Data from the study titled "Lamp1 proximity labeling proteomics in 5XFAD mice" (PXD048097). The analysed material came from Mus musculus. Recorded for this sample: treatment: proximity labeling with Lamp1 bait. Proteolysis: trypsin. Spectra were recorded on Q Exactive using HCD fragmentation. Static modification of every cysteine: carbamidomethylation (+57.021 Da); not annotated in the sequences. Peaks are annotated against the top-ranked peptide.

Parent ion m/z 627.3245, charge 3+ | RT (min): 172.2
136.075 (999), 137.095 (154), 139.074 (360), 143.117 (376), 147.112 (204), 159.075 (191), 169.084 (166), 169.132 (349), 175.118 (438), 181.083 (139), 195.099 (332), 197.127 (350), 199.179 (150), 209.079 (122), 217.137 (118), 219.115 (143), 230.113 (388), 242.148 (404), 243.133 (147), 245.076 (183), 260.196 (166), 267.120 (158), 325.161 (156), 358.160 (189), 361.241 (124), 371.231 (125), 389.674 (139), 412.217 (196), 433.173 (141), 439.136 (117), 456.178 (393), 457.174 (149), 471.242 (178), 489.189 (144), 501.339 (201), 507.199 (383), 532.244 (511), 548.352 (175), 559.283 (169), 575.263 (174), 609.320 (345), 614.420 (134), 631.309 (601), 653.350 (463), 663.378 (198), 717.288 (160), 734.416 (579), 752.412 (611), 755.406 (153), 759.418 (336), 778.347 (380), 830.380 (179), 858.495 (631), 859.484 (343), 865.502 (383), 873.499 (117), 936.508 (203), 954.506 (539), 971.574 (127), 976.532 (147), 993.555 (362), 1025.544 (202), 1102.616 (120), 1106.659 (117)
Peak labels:
147.11  y(1)
219.12  a(2)
260.20  y(2)
371.23  y(3)-NH3
501.34  y(4)
532.24  b(5)
614.42  y(5)
631.31  b(6)
778.35  b(7)
858.50  y(7)
971.57  y(8)
1102.62  y(9)
Match: M(ox)VVDAVM(ox)MLDELLQLK - confident, 98%
Mods: oxidation on M1 and oxidation on M7
Molecular formula: C81H142N18O26S3
Mass error: +0.6 ppm
Source protein: T-complex protein 1 subunit eta (Cct7, P80313)
Position in protein: 178-193
Residues whose order the peaks leave open: M1-A5, D10-E11, L13-Q14
Likely also present: TGAFSIPVIQIVYETLK [z=3] - b(2) 159.08, b(3) 230.11, y(3) 361.24, y(5) 653.35, y(6) 752.41, y(7) 865.50, y(8) 993.56